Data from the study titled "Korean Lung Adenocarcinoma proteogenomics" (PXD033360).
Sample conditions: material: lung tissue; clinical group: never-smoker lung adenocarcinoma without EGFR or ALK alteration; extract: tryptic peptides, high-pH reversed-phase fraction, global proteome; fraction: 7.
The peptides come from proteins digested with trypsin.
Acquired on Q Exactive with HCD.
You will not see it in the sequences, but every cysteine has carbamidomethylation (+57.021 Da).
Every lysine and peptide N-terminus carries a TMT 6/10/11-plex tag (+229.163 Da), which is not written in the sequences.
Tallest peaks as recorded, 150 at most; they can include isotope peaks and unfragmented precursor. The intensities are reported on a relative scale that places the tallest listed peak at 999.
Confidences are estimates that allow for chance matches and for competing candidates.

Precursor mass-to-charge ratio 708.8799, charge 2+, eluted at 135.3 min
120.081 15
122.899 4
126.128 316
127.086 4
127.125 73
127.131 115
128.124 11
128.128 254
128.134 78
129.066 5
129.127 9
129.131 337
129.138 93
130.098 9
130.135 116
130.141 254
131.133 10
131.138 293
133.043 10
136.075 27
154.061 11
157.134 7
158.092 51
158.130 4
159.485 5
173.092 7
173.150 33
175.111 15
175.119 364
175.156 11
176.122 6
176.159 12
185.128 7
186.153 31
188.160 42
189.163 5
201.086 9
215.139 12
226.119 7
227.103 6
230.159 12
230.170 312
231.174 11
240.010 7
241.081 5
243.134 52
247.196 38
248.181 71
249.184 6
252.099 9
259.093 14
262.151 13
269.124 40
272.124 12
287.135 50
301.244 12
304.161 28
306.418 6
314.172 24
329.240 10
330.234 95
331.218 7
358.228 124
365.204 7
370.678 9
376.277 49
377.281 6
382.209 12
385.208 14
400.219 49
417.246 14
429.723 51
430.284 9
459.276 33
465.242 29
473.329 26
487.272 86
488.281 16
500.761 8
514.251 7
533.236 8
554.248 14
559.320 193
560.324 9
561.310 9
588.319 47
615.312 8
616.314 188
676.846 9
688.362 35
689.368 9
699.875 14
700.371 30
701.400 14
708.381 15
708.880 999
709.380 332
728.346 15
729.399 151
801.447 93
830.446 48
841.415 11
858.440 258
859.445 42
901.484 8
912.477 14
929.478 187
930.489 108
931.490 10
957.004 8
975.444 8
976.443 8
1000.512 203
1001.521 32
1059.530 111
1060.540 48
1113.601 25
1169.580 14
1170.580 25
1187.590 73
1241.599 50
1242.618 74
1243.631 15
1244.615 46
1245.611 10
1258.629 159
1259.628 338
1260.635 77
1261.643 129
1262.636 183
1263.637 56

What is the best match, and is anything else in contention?
#1 QEELEAALQ[Deamidated]R	almost certain, 99%

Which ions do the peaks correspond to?
126.13 reporter ion, 127.13 reporter ion, 127.13 reporter ion, 128.12 reporter ion, 128.13 reporter ion, 128.13 reporter ion, 129.13 reporter ion, 129.13 reporter ion, 129.14 reporter ion, 130.14 reporter ion, 130.14 reporter ion, 131.13 reporter ion, 131.14 reporter ion, 157.13 int. AL-CO, 158.09 y1-NH3, 173.09 int. EA-CO, 175.12 y1, 176.12 y1 M+1, 185.13 int. AL, 201.09 int. EA, 215.14 int. EL-CO, 230.17 whole tag, 231.17 whole tag M+1, 241.08 int. EE-H2O, 243.13 int. EL, 259.09 int. EE, 272.12 int. EAA, 287.14 y2-NH3, 304.16 y2, 314.17 int. LEA, 330.23 a1, 358.23 b1, 385.21 int. LEAA, 400.22 y3-NH3, 417.25 y3, 459.28 a2, 487.27 b2, 488.28 y4, 559.32 y5, 560.32 y5 M+1, 588.32 a3, 616.31 b3, 688.36 y6, 689.37 y6 M+1, 699.88 p-H2O²⁺, 700.37 p-NH3²⁺, 701.40 a4, 708.88 p²⁺, 709.38 p²⁺ M+1, 729.40 b4, 801.45 y7, 830.45 a5, 841.42 b5-NH3, 858.44 b5, 859.45 b5 M+1, 901.48 a6, 912.48 y8-H2O, 929.48 b6, 930.49 b6 M+1, 931.49 b6 M+2, 1000.51 b7, 1001.52 b7 M+1, 1059.53 y9, 1060.54 y9 M+1, 1113.60 b8

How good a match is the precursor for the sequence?
Since the calculated m/z is 708.8802, the error works out to -0.5 ppm.

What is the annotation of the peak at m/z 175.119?
What appears at m/z 175.119 is y1, namely the last residue (R), charge 1+.

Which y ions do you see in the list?
y1, y2, y3, y4, y5, y6, y7 and y9.

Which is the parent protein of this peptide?
Keratin, type II cytoskeletal 7 (KRT7, P08729), residues 354 to 363.